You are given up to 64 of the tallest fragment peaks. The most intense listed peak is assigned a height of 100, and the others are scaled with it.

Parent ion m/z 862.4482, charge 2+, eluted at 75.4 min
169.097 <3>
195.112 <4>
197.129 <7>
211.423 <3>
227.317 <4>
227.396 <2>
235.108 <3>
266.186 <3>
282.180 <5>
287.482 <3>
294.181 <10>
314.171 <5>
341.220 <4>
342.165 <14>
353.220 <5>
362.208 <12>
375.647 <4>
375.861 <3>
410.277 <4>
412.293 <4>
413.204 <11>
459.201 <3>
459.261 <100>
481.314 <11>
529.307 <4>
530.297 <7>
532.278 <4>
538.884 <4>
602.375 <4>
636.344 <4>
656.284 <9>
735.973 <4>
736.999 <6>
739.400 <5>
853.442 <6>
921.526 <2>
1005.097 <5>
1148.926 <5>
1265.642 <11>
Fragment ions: [(362.21, "y3"), (459.26, "y4"), (530.30, "y5"), (342.17, "b3"), (413.20, "b4"), (656.28, "b6"), (1265.64, "b12"), (739.40, "y14-H2O++"), (314.17, "a3"), (853.44, "parent-H2O++"), (169.10, "int. PA"), (195.11, "int. PP"), (197.13, "int. PV"), (282.18, "int. PAI"), (294.18, "int. PPV"), (353.22, "int. PAIA"), (410.28, "int. KPAI")]
Candidates:
1) (ac)-ADLANEEKPAIAPPVF, probable
PTMs: acetylation on the N-terminus
Formula: C79H122N18O25
Theoretical neutral mass: 1722.8829 Da
Error: -0.6 ppm
Intensity explained: 71%
Bonds covered: 6 of 15
Taxon: Homo sapiens
Observed mass: 1722.882 Da
Stretches of unproven order: A1-L3, N5-E6, E7-I11, P14-F16

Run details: Organism(s): Homo sapiens. Conditions of this sample: strain: SU-DIPG38; material: cultured cells; health: diffuse intrinsic pontine glioma; medium: tumor stem medium; extract: HLA-A2 peptide pull-down (BB7.2); method: Q Exactive Plus, nanoLC-MS/MS DDA. No protease was added before measurement.